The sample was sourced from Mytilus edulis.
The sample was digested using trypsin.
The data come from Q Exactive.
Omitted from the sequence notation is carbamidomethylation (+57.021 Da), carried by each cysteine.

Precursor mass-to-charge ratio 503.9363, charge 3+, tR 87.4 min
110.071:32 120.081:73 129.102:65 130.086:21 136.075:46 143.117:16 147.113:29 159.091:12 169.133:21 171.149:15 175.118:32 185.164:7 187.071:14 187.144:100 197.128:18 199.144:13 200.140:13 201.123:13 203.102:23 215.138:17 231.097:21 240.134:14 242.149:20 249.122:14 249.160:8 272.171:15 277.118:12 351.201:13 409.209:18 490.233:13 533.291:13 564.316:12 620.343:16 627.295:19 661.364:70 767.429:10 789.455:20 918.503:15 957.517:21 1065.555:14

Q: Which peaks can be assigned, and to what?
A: 175.118 (y1), 564.316 (y4), 661.364 (y5), 789.455 (y6), 918.503 (y7), 1065.555 (y8), 533.291 (y8^2), 215.138 (b2), 197.128 (b2-H2O), 187.144 (a2), 203.102 (TE-CO internal), 231.097 (TE internal), 249.122 (EF-CO internal), 277.118 (EF internal), 120.081 (immonium F)

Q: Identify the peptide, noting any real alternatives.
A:
1. TITEFEKPLFER - 99%

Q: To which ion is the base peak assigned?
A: Peak m/z 187.144 -> a2: the first 2 residues (TI), charge 1+, minus CO.

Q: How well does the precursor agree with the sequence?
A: From the calculated m/z, 503.9364, an error of -0.3 ppm follows.

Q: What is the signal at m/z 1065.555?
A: m/z 1065.555 is due to y8, that is, the last 8 residues (FEKPLFER), charge 1+.